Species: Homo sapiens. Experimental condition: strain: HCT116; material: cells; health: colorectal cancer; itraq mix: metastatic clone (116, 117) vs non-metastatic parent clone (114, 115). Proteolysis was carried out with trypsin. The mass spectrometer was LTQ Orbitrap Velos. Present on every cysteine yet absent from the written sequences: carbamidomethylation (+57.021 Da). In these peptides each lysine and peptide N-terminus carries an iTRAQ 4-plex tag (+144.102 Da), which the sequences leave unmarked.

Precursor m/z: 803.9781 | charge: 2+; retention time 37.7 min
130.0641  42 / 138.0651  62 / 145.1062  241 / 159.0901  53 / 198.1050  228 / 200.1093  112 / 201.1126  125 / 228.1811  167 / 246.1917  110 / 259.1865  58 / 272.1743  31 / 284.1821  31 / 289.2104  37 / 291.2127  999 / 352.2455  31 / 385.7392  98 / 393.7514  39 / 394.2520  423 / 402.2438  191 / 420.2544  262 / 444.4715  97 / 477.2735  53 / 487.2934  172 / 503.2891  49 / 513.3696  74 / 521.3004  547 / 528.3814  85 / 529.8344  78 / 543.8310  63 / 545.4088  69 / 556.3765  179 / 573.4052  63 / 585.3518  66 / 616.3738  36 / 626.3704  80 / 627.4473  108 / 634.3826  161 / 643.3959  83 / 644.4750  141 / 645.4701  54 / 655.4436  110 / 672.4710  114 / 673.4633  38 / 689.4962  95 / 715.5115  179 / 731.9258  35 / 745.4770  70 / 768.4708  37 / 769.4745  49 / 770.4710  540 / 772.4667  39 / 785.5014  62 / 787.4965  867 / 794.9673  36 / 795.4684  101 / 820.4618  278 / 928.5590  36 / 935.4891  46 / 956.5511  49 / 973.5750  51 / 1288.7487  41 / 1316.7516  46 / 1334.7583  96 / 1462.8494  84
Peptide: RKVDWLTEK - 0.90
Elemental formula: C65[13C]9H123N18[15N]3O18
Error: -9.4 ppm
Neutral mass: 1605.942 Da
Peak assignments: 291.21 [y1], 787.50 [b4], 521.30 [y3], 770.47 [b4-NH3], 394.25 [b4^2], 820.46 [y5], 420.25 [y2], 145.11 [tag ion], 402.24 [y2-H2O], 556.38 [b2-NH3], 487.29 [b5^2], 634.38 [y4], 644.48 [a3], 672.47 [b3], 655.44 [b3-NH3], 795.47 [precursor-NH3^2], 385.74 [b4-NH3^2], 545.41 [a2], 585.35 [b7-H2O^2], 573.41 [b2], 543.83 [b6^2], 645.47 [a3+i], 159.09 [Imm-W], 973.58 [b5], 956.55 [b5-NH3], 503.29 [y3-H2O], 935.49 [y6], 1316.75 [b8], 1288.75 [y8-H2O], 673.46 [b3+i], 616.37 [y4-H2O], 794.97 [precursor-H2O^2]